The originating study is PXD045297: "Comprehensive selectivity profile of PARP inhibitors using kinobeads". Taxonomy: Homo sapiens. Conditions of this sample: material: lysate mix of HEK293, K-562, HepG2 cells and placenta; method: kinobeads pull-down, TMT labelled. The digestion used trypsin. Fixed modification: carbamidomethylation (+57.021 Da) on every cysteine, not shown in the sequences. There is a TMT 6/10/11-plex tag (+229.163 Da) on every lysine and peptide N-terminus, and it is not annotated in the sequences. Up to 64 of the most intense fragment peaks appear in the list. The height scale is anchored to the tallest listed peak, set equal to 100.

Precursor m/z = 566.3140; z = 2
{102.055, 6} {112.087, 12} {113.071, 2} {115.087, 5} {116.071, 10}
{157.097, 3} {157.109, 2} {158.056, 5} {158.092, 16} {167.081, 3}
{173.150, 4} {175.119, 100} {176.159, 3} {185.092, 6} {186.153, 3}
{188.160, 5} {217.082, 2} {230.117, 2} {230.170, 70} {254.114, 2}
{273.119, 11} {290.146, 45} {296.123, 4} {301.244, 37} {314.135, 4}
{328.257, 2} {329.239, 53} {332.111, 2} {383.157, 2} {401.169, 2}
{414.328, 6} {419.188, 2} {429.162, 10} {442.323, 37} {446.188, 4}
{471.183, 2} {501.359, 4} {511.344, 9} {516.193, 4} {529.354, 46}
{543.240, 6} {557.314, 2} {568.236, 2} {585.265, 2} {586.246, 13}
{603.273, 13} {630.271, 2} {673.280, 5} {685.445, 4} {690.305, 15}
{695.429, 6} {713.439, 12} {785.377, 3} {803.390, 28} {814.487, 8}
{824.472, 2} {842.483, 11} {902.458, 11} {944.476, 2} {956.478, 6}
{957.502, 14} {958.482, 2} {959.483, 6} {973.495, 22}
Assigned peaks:
175.119	y1+ +R
290.146	y2+ +D
419.188	y3+ +E
603.273	y5+ +PS
690.305	y6+ +S
803.390	y7+ +I
329.239	b1+ +V
442.323	b2+ +I
529.354	b3+ +S
713.439	b5+ +PS
842.483	b6+ +E
957.502	b7+ +D
157.109	y1-H2O+
158.092	y1-NH3+
273.119	y2-NH3+
585.265	y5-H2O+
586.246	y5-NH3+
673.280	y6-NH3+
785.377	y7-H2O+
511.344	b3-H2O+
695.429	b5-H2O+
824.472	b6-H2O+
301.244	a1+
414.328	a2+
501.359	a3+
685.445	a5+
814.487	a6+
557.314	precursor-H2O++
157.097	int SP-CO
167.081	int SP-H2O
185.092	int SP
217.082	int SE
296.123	int PSE-H2O
314.135	int PSE
332.111	int SED
401.169	int SPSE
429.162	int PSED
102.055	E immonium
112.087	R-NH3 immonium
230.170	tag ion
Assignment: VISPSEDR, confident, 99%
Modifications: only the fixed ones; Elemental formula: C45[13C]4H83N12[15N]O17; Precursor mass error: +0.0 ppm; Matched intensity: 85%; Cleavages seen: 6 of 7; Taxon: Homo sapiens; Neutral mass: 1130.613 Da